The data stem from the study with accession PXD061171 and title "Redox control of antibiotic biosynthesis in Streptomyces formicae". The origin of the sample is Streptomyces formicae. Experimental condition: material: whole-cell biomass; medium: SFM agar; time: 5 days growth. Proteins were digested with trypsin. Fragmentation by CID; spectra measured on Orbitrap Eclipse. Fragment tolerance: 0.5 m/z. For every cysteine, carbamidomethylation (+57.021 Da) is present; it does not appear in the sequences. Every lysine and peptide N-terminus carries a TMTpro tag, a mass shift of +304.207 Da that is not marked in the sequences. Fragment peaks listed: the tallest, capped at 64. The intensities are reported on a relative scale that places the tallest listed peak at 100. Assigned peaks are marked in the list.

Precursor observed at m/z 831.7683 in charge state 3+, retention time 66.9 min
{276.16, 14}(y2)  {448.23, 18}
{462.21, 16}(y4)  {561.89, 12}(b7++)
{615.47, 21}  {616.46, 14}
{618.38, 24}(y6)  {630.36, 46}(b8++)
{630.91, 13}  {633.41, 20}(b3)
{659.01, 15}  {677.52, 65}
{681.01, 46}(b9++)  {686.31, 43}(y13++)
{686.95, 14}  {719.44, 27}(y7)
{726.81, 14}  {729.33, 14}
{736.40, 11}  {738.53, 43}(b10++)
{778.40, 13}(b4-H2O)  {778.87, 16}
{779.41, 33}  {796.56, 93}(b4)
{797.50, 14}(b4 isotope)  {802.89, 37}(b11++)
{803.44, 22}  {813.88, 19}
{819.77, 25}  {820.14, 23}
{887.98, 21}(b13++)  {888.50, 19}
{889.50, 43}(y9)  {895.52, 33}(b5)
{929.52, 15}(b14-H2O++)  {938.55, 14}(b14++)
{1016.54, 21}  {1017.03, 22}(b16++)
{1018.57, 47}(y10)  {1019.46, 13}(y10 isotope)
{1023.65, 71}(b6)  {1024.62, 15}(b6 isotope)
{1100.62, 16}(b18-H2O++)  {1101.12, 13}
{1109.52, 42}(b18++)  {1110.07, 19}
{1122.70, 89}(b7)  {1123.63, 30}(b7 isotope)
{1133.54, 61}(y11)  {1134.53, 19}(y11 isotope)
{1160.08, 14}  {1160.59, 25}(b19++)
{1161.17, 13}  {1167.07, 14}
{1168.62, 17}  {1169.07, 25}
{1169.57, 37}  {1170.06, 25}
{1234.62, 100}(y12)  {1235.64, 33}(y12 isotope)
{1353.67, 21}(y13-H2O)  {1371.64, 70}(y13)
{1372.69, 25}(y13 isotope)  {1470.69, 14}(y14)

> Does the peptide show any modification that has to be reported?
No, none to report.

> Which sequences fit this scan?
NLTYVQVHTDEGLTGVGETR 99%

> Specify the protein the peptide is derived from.
Gluconate dehydratase (KY5_6807c, A0A291QK64), residues 17 to 36.

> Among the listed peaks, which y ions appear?
y2, y4, y6, y7, y9, y10, y11, y12, y13 and y14.

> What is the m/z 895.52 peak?
m/z 895.52: b5, the first 5 residues (NLTYV), charge 1+.